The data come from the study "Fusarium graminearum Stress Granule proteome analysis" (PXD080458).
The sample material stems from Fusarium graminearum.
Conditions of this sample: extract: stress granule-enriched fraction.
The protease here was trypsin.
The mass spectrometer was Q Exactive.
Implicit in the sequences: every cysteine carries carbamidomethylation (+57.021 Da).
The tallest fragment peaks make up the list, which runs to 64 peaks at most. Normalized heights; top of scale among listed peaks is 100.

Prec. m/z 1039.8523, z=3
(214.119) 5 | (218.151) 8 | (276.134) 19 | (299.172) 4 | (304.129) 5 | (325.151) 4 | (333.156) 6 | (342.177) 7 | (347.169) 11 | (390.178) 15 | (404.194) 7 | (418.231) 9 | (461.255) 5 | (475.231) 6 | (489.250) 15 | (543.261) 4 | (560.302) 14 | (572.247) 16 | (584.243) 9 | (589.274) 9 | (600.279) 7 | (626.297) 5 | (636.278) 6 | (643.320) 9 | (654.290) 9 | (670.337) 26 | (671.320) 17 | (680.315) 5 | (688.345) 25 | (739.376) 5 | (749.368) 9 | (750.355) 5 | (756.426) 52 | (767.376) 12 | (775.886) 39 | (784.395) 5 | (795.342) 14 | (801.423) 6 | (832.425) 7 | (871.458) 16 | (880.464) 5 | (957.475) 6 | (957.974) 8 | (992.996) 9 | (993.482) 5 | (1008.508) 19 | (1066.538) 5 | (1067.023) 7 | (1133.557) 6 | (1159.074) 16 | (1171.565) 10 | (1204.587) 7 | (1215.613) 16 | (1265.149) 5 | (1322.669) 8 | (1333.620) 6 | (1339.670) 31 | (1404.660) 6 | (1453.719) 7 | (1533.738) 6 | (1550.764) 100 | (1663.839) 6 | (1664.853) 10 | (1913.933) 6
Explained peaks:
* 218.151 = y2
* 418.231 = y4
* 560.302 = y6
* 756.426 = y8
* 871.458 = y9
* 1008.508 = y10
* 1171.565 = y11
* 1339.670 = y13
* 670.337 = y13++
* 1453.719 = y14
* 1550.764 = y15
* 775.886 = y15++
* 1663.839 = y16
* 832.425 = y16++
* 1913.933 = y18
* 957.475 = y18++
* 992.996 = y19++
* 1066.538 = y20++
* 1159.074 = y22++
* 1215.613 = y23++
* 1265.149 = y24++
* 347.169 = b3
* 475.231 = b4
* 589.274 = b5
* 688.345 = b6
* 801.423 = b7
* 1133.557 = b10
* 1664.853 = b15
* 1533.738 = y15-NH3
* 767.376 = y15-NH3++
* 572.247 = b5-NH3
* 671.320 = b6-NH3
* 784.395 = b7-NH3
* 214.119 = NV internal
* 276.134 = QF internal
* 299.172 = IGQ internal
* 333.156 = GQF internal
* 342.177 = QNV internal
* 390.178 = FQN internal
* 404.194 = QFQ internal
* 489.250 = FQNV internal
* 543.261 = PNPAY internal
* 584.243 = PAYHD internal
* 680.315 = PNPAYH internal
* 957.974 = y18++ iso1
Peptide candidates:
- AQFQNVIGQFASYIPNPAYHDPVAAAEAK [0.99]
Calculated monoisotopic mass: 3116.5356 Da
Mass error: -0.2 ppm
Share of listed intensity explained: 83%
Source protein: Peptidyl-tRNA hydrolase (FUG_LOCUS356005, A0A2H3FKL1)
Species: Gibberella zeae
Neutral mass: 3116.535 Da
Residues the ladder does not order: A1-F3, G8-Q9, S12-Y13, P17-A18, P22-V23, A26-E27, A28-K29